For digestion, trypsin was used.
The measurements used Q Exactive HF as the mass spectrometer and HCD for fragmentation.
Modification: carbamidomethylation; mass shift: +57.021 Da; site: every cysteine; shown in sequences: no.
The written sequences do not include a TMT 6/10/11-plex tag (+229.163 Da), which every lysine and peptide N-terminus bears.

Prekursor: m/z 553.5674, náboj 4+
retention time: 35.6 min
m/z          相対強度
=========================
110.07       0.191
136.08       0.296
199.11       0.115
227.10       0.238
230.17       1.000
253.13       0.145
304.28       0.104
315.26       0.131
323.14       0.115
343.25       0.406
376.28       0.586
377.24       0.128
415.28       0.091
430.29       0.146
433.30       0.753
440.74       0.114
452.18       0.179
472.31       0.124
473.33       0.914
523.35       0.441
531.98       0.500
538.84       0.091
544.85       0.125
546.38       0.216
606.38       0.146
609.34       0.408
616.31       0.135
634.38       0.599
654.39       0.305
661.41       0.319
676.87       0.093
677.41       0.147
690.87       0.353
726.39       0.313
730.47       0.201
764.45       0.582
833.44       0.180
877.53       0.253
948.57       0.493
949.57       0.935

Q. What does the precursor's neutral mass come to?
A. A neutral mass of 2210.240 Da follows from (m/z − 1.00728) × 4.

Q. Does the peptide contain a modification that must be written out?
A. Modifications to report: none.

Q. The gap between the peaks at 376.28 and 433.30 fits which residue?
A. Gap: 57.02 | Match: glycine (G) | Residue mass: 57.02

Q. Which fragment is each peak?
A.
| m/z | ion |
|---|---|
| 136.08 | imm(Y) |
| 230.17 | intact tag |
| 376.28 | y1 |
| 415.28 | b3(2+) |
| 433.30 | y2 |
| 472.31 | b4(2+) |
| 546.38 | y3 |
| 609.34 | b6(2+) |
| 661.41 | y4 |
| 690.87 | b7(2+) |
| 726.39 | b8(2+) |
| 833.44 | b10(2+) |

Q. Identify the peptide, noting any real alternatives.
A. KLENCNYAVDLGK
Estimated probability: 99%

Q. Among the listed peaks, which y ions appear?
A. y1, y2, y3 and y4.

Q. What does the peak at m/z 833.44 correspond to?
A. That peak, m/z 833.44, is b10(2+): the first 10 residues (KLENCNYAVD), charge 2+.

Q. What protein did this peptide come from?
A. Lymphocyte cytosolic protein 1 (Lcp1, A0A8I6G984), residues 548 to 560; the same sequence is also encoded elsewhere (other genes: 1).